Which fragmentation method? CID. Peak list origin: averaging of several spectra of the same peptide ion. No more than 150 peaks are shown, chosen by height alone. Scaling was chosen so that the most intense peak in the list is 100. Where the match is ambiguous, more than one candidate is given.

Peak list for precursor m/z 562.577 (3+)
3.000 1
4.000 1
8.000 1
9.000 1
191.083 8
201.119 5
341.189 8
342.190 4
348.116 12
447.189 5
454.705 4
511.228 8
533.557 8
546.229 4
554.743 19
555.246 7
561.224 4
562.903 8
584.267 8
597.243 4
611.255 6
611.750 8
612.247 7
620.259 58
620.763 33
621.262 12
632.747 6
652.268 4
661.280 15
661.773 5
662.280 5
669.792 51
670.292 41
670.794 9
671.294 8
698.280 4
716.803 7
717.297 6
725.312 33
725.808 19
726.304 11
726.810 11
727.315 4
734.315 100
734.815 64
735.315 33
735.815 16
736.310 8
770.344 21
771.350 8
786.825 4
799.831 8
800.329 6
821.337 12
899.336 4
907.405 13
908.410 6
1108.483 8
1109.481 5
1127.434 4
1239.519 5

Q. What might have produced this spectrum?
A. SMEVMSNHWNEHGK
Estimated probability: 0.99
Competing matches: n/a

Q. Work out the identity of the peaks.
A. a2 = 191.083 | y3 = 341.189 | y3 M+1 = 342.190 | b3 = 348.116 | b4 = 447.189 | y8++ = 511.228 | y13+++ = 533.557 | y9-NH3++ = 546.229 | y9++ = 554.743 | y9++ M+1 = 555.246 | y5 = 584.267 | y10-H2O++ = 611.255 | y10-NH3++ = 611.750 | y10-NH3++ M+1 = 612.247 | y10++ = 620.259 | y10++ M+1 = 620.763 | y10++ M+2 = 621.262 | y11-NH3++ = 661.280 | y11-NH3++ M+1 = 661.773 | y11-NH3++ M+2 = 662.280 | y11++ = 669.792 | y11++ M+1 = 670.292 | y11++ M+2 = 670.794 | y11++ M+3 = 671.294 | y12-H2O++ = 725.312 | y12-H2O++ M+1 = 725.808 | y12-H2O++ M+2 = 726.304 | y12-H2O++ M+3 = 726.810 | y12++ = 734.315 | y12++ M+1 = 734.815 | y12++ M+2 = 735.315 | y12++ M+3 = 735.815 | y6 = 770.344 | y6 M+1 = 771.350 | y13++ = 799.831 | y13++ M+1 = 800.329 | b8-NH3 = 899.336 | y7 = 907.405 | y7 M+1 = 908.410 | y9 = 1108.483 | y9 M+1 = 1109.481 | y10 = 1239.519